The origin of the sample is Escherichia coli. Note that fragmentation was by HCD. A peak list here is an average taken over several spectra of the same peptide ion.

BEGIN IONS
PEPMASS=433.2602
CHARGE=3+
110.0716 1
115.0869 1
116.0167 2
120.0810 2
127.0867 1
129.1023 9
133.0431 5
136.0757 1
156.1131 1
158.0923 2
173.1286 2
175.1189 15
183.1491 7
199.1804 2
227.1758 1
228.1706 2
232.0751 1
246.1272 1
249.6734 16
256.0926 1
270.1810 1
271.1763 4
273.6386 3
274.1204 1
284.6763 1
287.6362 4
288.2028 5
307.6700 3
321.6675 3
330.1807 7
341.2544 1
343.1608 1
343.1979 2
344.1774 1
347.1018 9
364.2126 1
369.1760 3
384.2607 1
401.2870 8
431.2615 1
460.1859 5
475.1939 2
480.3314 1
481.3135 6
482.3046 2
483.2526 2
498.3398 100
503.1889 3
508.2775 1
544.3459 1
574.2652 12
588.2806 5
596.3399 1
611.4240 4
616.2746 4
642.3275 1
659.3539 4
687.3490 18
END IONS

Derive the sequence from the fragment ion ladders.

The precursor at m/z 433.2602, charge 3+, has a neutral mass of 1296.759 Da.

y series, C-terminal residue first, counted from water plus a proton (19.018):
y1 175.1189: +156.1011 = R
y2 288.2028: +113.0839 = L/I
y3 401.2870: +113.0842 = L/I
y4 498.3398: +97.0528 = P
y5 611.4240: +113.0842 = L/I
Mass difference, last y ion to MH+: 686.34 = an unread stretch

b fragments, read from the N-terminus, starting with one proton (1.007):
b2 228.1706: +227.1633 = a gap that may be K + V (this step gives no order)
b3 343.1979: +115.0273 = D
b5 574.2652: +231.0673 = a gap that may be C + Q (this step gives no order)
b6 687.3490: +113.0838 = L/I

Reading, N- to C-terminus: [gap 227.1633]D[gap 231.0673]LLPLLR (unresolved stretches are given as masses). I and L are not distinguished.

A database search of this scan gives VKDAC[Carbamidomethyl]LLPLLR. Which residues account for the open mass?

227.1633: VK, 227.163 by calculation
231.0673: AC[Carbamidomethyl], 231.068 by calculation
The peptide's calculated mass is 1296.759 Da.

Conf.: 0.99
Peaks accounted for:
m/z 498.3398: y4
m/z 687.3490: b6
m/z 249.6734: y4++
m/z 175.1189: y1
m/z 574.2652: b5
m/z 347.1018: int(DAC[Carbamidomethyl])
m/z 401.2870: y3
m/z 481.3135: y4-NH3
m/z 288.2028: y2
m/z 460.1859: int(DAC[Carbamidomethyl]L)
m/z 133.0431: Imm-C(cam)
m/z 611.4240: y5
m/z 271.1763: y2-NH3
m/z 287.6362: b5++
m/z 659.3539: a6
m/z 228.1706: b2
m/z 475.1939: int(KDAC[Carbamidomethyl])
m/z 158.0923: y1-NH3
m/z 199.1804: int(LL-CO)
m/z 343.1979: b3
m/z 384.2607: y3-NH3
m/z 480.3314: y4-H2O
m/z 227.1758: int(LL)
m/z 344.1774: b6++
m/z 232.0751: int(AC[Carbamidomethyl])
m/z 246.1272: int(C[Carbamidomethyl]L-CO)
m/z 274.1204: int(C[Carbamidomethyl]L)